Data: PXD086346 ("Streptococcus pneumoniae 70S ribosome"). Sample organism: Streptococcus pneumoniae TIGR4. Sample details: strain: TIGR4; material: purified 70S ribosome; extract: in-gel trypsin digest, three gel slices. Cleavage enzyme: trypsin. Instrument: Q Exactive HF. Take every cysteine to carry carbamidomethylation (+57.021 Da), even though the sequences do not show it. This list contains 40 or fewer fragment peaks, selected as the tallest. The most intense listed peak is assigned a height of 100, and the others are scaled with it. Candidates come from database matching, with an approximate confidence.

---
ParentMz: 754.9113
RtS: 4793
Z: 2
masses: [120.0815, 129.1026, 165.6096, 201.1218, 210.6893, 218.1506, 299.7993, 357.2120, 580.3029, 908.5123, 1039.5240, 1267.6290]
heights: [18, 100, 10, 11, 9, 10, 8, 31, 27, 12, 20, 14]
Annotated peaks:
- y_2, 218.1506
- y_5, 580.3029
- y_9, 1039.5240
- y_11, 1267.6290
- b_3, 357.2120
- y_1-H2O, 129.1026
- y_2-NH3, 201.1218
- Imm-F, 120.0815
Hits:
* LKDIMTNIFNTAK | fairly confident, 90%
Calculated mass: 1507.8069 Da
Precursor error: +0.8 ppm
Intensity explained: 86%
Bonds covered: 5 of 12
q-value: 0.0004
Protein: Glutamate dehydrogenase (gdhA, A0A0H2UQJ7)
Neutral mass: 1507.808 Da
Order taken from the database: L1-K2, M5-I8, F9-T11, A12-K13